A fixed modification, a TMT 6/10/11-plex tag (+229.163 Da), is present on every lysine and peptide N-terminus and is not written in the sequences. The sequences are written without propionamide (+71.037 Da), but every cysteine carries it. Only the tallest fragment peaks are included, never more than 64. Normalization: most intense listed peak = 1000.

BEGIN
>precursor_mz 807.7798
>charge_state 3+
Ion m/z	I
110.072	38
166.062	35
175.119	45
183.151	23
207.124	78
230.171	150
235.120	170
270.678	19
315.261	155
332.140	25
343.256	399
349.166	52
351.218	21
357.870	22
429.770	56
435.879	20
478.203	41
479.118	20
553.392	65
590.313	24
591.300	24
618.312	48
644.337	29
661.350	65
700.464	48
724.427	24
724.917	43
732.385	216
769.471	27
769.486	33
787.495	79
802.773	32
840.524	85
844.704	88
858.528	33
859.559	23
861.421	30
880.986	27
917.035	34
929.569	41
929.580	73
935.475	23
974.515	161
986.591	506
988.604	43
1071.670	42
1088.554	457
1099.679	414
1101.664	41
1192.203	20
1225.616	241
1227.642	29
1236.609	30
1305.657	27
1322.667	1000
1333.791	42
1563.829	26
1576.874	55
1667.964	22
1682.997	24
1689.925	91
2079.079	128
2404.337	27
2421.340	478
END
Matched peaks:
- 175.119: y1
- 349.166: y2
- 590.313: y4
- 661.350: y5
- 732.385: y6
- 974.515: y8
- 1088.554: y9
- 1225.616: y10
- 1322.667: y11
- 1563.829: y14
- 2079.079: y19
- 343.256: b1
- 553.392: b3
- 700.464: b4
- 787.495: b5
- 858.528: b6
- 929.569: b7
- 986.591: b8
- 1099.679: b9
- 1333.791: b11
- 724.427: b12(2+)
- 1576.874: b13
- 332.140: y2-NH3
- 1305.657: y11-NH3
- 769.486: b5-H2O
- 840.524: b6-H2O
- 315.261: a1
- 2421.340: precursor
- 207.124: internal PH-CO
- 235.120: internal PH
- 478.203: internal PHNE
- 110.072: imm(H)
- 230.171: whole tag
Ranking:
* IPIFSAAGLPHNEIAAQICR, 99%
Modified residues: only the fixed ones; Chemical formula: C106[13C]4H178N29[15N]O29S; Share of listed intensity explained: 83%; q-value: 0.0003; Measured neutral mass: 2420.318 Da; Order not shown by the fragments: P2-I3, Q17-I18

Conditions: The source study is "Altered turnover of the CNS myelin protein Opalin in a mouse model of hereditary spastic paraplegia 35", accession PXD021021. Species sampled: Mus musculus. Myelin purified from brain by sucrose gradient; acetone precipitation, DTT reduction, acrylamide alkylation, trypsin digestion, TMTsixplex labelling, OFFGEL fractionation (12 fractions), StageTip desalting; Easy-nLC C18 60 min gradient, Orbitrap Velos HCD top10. Conditions of this sample: material: brain myelin; mixed conditions: wild type and FA2H knockout at 6, 13 and 17 months. Enzyme: trypsin. Instrument | LTQ Orbitrap Velos. Peaks come from MaxQuant's processed lists, in which most multiply charged fragments are given as 1+.